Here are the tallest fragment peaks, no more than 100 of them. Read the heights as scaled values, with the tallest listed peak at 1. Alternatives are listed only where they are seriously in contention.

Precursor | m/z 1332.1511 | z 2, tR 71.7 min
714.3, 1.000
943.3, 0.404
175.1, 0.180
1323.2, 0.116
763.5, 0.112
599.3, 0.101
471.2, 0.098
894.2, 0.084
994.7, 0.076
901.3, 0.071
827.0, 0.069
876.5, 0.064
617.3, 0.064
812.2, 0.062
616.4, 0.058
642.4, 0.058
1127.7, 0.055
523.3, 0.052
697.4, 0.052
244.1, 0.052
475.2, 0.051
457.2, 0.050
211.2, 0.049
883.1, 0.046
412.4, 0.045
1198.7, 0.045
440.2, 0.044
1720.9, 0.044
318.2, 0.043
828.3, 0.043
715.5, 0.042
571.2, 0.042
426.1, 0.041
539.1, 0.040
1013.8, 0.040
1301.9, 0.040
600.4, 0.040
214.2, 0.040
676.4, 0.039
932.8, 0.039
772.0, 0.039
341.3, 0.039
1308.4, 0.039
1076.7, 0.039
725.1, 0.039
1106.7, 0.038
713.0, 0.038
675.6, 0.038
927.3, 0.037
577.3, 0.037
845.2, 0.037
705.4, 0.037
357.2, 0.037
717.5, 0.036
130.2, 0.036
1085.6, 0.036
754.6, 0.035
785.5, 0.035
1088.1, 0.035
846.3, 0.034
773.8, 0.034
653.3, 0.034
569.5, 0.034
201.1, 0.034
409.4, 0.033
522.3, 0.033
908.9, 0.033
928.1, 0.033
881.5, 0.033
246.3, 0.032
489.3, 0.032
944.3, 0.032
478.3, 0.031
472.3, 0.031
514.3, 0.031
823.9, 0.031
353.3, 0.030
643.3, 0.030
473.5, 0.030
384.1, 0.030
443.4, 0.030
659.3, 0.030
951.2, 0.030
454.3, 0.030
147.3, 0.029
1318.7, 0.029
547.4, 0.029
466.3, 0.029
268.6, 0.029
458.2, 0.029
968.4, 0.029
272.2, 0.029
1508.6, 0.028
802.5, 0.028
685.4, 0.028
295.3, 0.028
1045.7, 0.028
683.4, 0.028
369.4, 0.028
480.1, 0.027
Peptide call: ARNEQDGGDLVYFQGHISPGIYAR
Certainty: secure
Lower-ranked matches: none close
PTMs: none; Monoisotopic mass: 2662.2888 Da; Mass error: -0.4 ppm; Matched intensity: 48%; Backbone bonds with an ion: 12 of 23; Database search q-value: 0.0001; Residues whose order the peaks leave open: A1-E4, G7-D9, L10-Y12, Q14-H16, P19-G20, I21-Y22
Peak labels: y1 at 175.1 | b2-NH3 at 211.2 | y2 at 246.3 | b4-NH3 at 454.3 | b4 at 471.2 | b4 iso1 at 472.3 | y4 at 522.3 | a5 at 571.2 | b5 at 599.3 | b5 iso1 at 600.4 | y6-NH3 at 659.3 | y6 at 676.4 | b6-NH3 at 697.4 | b6 at 714.3 | b6 iso1 at 715.5 | y7 at 763.5 | y8 at 876.5 | b16^2 at 894.2 | b9 at 943.3 | b9 iso1 at 944.3 | y11 at 1198.7 | b12 at 1318.7 | parent-H2O^2 at 1323.2 | y15 at 1720.9

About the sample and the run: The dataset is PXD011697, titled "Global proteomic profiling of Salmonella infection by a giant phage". Material from Salmonella phage SPN3US was analysed. Recorded for this sample: material: cells; medium: M9CA medium with glucose. The enzyme used for digestion was trypsin. Tandem mass spectra were obtained on Orbitrap Fusion Lumos. Fragments were measured at unit resolution, so match them within 0.5 m/z.